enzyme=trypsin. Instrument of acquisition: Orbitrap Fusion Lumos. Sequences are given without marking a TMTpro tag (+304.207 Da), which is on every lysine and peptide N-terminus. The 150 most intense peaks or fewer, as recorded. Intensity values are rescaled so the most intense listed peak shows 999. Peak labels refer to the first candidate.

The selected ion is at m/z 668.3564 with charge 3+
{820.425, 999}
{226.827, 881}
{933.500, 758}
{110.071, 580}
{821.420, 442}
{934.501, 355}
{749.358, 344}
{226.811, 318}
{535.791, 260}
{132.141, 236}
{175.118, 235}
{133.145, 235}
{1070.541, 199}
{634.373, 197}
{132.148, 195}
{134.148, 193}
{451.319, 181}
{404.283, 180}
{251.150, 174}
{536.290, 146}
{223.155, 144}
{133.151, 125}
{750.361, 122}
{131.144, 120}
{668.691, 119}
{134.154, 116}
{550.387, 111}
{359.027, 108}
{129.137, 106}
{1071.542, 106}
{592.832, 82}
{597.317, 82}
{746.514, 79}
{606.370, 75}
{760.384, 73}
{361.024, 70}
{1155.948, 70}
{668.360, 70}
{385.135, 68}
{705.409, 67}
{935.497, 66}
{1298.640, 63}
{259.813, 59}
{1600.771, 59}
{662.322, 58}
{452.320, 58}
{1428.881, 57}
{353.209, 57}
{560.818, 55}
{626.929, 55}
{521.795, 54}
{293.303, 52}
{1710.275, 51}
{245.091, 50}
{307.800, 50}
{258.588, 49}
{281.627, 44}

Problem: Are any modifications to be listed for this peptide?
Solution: No, none.

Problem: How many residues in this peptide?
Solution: The peptide is 15 residues long.

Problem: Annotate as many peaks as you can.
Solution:
m/z 175.118: y1 +R
m/z 662.322: y5
m/z 749.358: y6 +S
m/z 1070.541: y9 +HIA
m/z 1298.640: y11 +DI
m/z 404.283: b1 +V
m/z 634.373: b3 +TE
m/z 705.409: b4 +A
m/z 820.425: b5 +D
m/z 535.791: b7 2+ +IH
m/z 606.370: a3
m/z 223.155: internal-IH-CO
m/z 251.150: internal-IH
m/z 110.071: immonium H
m/z 129.137: reporter ion
m/z 131.144: reporter ion
m/z 132.141: reporter ion
m/z 132.148: reporter ion
m/z 133.145: reporter ion
m/z 133.151: reporter ion
m/z 134.148: reporter ion
m/z 134.154: reporter ion
m/z 536.290: b7 2+ isotope
m/z 750.361: y6 isotope
m/z 1071.542: y9 isotope

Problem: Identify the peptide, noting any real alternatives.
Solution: VTEADIHIASQLMDR
Probability correct: 0.99
Other candidates: none

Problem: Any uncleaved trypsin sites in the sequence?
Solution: No, none.